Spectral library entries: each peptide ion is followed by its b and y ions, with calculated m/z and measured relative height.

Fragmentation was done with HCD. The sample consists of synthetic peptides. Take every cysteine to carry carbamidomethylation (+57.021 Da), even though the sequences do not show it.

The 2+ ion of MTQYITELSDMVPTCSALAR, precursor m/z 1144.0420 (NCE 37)
* 1650.783	1814 y15
* 1549.735	954 y14
* 1420.692	2414 y13
* 1307.608	3877 y12
* 1220.576	1622 y11
* 1105.549	3962 y10
* 974.509	2001 y9
* 875.440	9999 y8
* 677.340	515 y6
* 637.301	417 b5
* 524.217	1505 b4
* 517.309	666 y5
* 430.277	676 y4
* 361.154	1999 b3
* 359.240	439 y3
* 246.156	513 y2
* 233.095	440 b2
* 175.119	2968 y1

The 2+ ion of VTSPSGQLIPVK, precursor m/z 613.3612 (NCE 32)
* 1126.647	711 y11
* 1025.599	4152 y10
* 938.567	5590 y9
* 883.488	232 b9
* 841.514	3132 y8
* 770.404	143 b8
* 754.482	1826 y7
* 697.461	392 y6
* 569.402	789 y5
* 513.303	1848 y10(2+)
* 469.787	7797 y9(2+)
* 456.318	1256 y4
* 343.234	9999 y3
* 288.155	93 b3
* 246.181	536 y2
* 201.123	1809 b2
* 147.113	2181 y1

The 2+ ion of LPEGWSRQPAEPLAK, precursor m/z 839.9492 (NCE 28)
* 1532.786	1332 b14
* 1468.754	527 y13
* 1461.749	1572 b13
* 1339.712	433 y12
* 1282.690	259 y11
* 1251.612	9218 b11
* 1122.569	1072 b10
* 1096.611	865 y10
* 1009.579	277 y9
* 954.479	1706 b8
* 853.478	220 y8
* 826.421	737 b7
* 783.407	5141 y14(2+)
* 766.896	3076 b14(2+)
* 734.881	1136 y13(2+)
* 731.378	2296 b13(2+)
* 725.419	1421 y7
* 674.836	2712 b12(2+)
* 670.359	2544 y12(2+)
* 641.849	276 y11(2+)
* 626.309	2204 b11(2+)
* 583.287	396 b5
* 561.788	213 b10(2+)
* 557.329	616 y5
* 428.287	9999 y4
* 340.187	350 b3
* 331.234	340 y3
* 218.150	2885 y2
* 211.144	980 b2
* 147.113	1126 y1